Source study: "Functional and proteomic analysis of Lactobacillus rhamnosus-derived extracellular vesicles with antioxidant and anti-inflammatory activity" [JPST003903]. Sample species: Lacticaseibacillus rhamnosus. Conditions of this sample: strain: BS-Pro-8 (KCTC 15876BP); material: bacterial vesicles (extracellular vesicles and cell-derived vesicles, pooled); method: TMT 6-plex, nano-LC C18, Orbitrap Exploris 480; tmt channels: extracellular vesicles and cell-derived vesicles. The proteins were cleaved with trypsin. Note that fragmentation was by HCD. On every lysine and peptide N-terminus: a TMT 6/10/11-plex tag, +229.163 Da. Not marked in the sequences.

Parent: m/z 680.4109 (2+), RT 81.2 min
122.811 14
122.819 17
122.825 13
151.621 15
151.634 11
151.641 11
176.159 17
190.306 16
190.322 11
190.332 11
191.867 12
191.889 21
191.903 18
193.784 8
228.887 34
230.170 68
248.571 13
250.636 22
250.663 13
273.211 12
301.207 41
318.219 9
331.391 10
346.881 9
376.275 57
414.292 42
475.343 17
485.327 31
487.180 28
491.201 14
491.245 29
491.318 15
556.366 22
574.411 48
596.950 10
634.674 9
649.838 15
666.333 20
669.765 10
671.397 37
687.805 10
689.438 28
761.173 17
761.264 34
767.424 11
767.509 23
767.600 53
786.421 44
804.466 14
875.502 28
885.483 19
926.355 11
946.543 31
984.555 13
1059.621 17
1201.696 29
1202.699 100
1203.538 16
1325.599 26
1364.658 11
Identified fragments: [(230.17, "intact tag"), (376.28, "y1"), (574.41, "y3"), (786.42, "b6"), (414.29, "b2"), (301.21, "b1"), (671.40, "b5"), (485.33, "b3"), (946.54, "y7"), (689.44, "y4"), (875.50, "y6"), (556.37, "b4"), (885.48, "b7"), (475.34, "y2"), (1059.62, "y8"), (804.47, "y5"), (984.56, "b8"), (273.21, "a1")]
Peptide candidates:
- ALAADDVVK	high
Mods: only the fixed ones
Formula: C55[13C]8H108N12[15N]2O18
Precursor error: -7.5 ppm
Intensity explained: 42%
Precursor neutral mass: 1358.807 Da